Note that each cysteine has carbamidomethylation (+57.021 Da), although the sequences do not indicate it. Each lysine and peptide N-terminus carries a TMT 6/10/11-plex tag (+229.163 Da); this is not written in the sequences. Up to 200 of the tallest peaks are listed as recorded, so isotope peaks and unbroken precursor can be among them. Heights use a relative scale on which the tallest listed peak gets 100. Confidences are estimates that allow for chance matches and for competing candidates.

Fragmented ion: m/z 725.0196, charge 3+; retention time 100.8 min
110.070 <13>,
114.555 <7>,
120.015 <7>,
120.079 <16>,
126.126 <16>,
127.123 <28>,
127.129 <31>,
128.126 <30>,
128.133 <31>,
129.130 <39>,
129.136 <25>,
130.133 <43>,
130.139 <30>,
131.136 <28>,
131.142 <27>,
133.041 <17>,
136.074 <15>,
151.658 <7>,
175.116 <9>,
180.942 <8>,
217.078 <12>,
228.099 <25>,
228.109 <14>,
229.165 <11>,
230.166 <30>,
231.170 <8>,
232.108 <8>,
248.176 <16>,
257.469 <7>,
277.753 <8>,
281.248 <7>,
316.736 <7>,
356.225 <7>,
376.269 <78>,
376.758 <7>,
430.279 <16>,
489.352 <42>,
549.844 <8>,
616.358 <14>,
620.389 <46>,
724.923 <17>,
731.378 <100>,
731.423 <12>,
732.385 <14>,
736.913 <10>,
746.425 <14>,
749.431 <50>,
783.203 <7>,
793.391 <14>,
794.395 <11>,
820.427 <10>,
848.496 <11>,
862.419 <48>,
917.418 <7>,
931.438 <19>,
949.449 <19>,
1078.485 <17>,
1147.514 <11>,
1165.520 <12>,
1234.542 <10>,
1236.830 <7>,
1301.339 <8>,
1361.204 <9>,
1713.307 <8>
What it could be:
#1 SLWDMSESCVEMLK	confident
PTMs: only the fixed ones | Chemical formula: C88[13C]8H155N19[15N]2O29S3 | Theoretical neutral mass: 2172.0671 Da | Error: -13.8 ppm | Matched intensity: 73% | Precursor neutral mass: 2172.037 Da
Annotation:
731.378,b4+
376.269,y1+
749.431,y4+
862.419,b5+
620.389,y3+
130.133,reporter
489.352,y2+
129.130,reporter
127.129,reporter
128.133,reporter
230.166,intact tag
128.126,reporter
130.139,reporter
127.123,reporter
131.136,reporter
131.142,reporter
129.136,reporter
949.449,b6+
931.438,b6-H2O+
1078.485,b7+
133.041,immonium C(cam)
430.279,b2+
126.126,reporter
616.358,b3+
732.385,b4+ M+1
1165.520,b8+
217.078,internal SE
731.423,y4-H2O+
1147.514,b8-H2O+
848.496,y5+
231.170,intact tag M+1

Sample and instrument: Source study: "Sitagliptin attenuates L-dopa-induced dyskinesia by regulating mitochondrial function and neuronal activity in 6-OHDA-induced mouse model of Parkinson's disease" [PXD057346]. Sample: Mus musculus. Experimental condition: run type: fraction series; material: striatum; mixed conditions: vehicle + L-dopa and sitagliptin + L-dopa; fraction: fraction 03. Cleavage enzyme: trypsin. The spectra come from Orbitrap Exploris 240, and fragmentation was by HCD.